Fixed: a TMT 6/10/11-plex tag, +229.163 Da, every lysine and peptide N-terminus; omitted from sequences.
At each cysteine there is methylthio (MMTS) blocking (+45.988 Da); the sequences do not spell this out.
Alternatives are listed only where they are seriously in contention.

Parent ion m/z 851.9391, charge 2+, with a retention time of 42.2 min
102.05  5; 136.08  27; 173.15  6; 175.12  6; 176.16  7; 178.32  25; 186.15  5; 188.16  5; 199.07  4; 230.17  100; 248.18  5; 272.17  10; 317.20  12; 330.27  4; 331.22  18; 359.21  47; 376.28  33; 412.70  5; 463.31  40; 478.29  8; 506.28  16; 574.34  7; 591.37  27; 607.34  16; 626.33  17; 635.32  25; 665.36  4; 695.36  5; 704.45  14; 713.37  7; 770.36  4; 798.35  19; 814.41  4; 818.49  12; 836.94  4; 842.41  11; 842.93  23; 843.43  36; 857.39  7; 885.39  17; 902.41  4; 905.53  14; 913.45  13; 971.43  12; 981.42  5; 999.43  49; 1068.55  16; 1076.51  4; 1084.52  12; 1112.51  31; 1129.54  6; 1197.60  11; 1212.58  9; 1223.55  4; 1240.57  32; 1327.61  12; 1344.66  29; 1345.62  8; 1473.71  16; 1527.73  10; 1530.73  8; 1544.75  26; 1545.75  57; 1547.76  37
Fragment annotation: imm E = 102.05 | intact tag = 230.17 | a1 = 331.22 | b1 = 359.21 | y1 = 376.28 | y2 = 463.31 | a2 = 478.29 | b2 = 506.28 | y3-17 = 574.34 | y3 = 591.37 | b3 = 635.32 | y4 = 704.45 | a4 = 770.36 | b4 = 798.35 | y5 = 818.49 | prec-18(2+) = 842.93 | prec-17(2+) = 843.43 | a5 = 857.39 | b5 = 885.39 | y6 = 905.53 | a6 = 971.43 | b6-18 = 981.42 | b6 = 999.43 | y7 = 1068.55 | a7 = 1084.52 | b7 = 1112.51 | y8 = 1197.60 | a8 = 1212.58 | b8-17 = 1223.55 | b8 = 1240.57 | b9 = 1327.61 | y9 = 1344.66
Interpretation: EFEM[Dioxidation]SNLQSK (good)
Mods: dioxidation on M4
Molecular formula: C67[13C]8H121N15[15N]2O25S
Monoisotopic mass: 1701.8649 Da
Precursor mass error: -0.8 ppm
Intensity explained: 65%
Order not shown by the fragments: none

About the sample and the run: Species of origin: Mus musculus. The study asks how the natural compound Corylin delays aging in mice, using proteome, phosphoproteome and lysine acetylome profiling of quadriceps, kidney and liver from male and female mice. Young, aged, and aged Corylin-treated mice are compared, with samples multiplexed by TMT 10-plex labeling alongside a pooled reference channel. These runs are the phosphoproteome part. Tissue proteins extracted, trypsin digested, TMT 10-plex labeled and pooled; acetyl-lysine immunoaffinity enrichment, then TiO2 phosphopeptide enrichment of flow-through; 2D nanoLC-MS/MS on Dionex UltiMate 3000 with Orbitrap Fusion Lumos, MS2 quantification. The sample: strain: C57BL/6J; material: quadriceps muscle; extract: TiO2 phosphopeptide enrichment (acetyl-lysine flow-through); sex: female; mixed groups: young, aged, aged + Corylin, pooled reference. Digestion: trypsin. Analysis was carried out on Orbitrap Fusion Lumos.